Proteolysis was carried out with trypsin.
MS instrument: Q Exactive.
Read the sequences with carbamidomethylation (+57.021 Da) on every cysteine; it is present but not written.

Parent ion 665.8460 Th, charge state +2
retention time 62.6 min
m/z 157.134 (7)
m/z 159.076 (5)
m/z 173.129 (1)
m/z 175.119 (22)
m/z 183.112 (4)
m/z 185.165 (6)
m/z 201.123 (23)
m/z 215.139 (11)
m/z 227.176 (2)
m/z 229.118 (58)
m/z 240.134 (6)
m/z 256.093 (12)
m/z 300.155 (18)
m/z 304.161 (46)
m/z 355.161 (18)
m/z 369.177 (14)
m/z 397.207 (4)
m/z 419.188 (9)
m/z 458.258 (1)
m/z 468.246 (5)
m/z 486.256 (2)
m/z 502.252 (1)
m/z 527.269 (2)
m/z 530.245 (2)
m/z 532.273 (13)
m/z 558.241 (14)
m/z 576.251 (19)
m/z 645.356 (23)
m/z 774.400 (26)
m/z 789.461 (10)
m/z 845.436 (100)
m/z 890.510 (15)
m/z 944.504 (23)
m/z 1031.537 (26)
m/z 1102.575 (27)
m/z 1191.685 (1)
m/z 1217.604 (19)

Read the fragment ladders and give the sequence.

The 2+ precursor ion, m/z 665.8460, has neutral mass 1329.677 Da.

y series, C-terminal end first, starting from the mass of water plus a proton (19.018):
y1 175.119: +156.101 = R
y2 304.161: +129.042 = E
y3 419.188: +115.027 = D
y4 532.273: +113.085 = L/I
y5 645.356: +113.083 = L/I
y6 774.400: +129.044 = E
y7 845.436: +71.036 = A
y8 944.504: +99.068 = V
y9 1031.537: +87.033 = S
y10 1102.575: +71.038 = A
y11 1217.604: +115.029 = D
Last y ion to MH+: 113.08 = L/I

b series, N-terminal residue first, counted from a proton (1.007):
b2 229.118: +228.111 = a gap (could be D + L/I, or E + V, or M + P, in either order)
b3 300.155: +71.037 = A
b5 486.256: +186.101 = a gap (could be S + V, in either order)

With a calculated mass of 1329.678 Da, IDASVAELLDER is the matched peptide. Telling L from I takes more than these masses.

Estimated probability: 0.90
Could also be: IDASVAELVEER, 0.05
What each peak is (top candidate): y1 at 175.119, y2 at 304.161, y3 at 419.188, y4 at 532.273, y5 at 645.356, y6 at 774.400, y7 at 845.436, y8 at 944.504, y9 at 1031.537, y10 at 1102.575, y11 at 1217.604, b2 at 229.118, b3 at 300.155, b5 at 486.256, b4-H2O at 369.177, b5-H2O at 468.246, a2 at 201.123, a5 at 458.258, internal AS at 159.076, internal LL at 227.176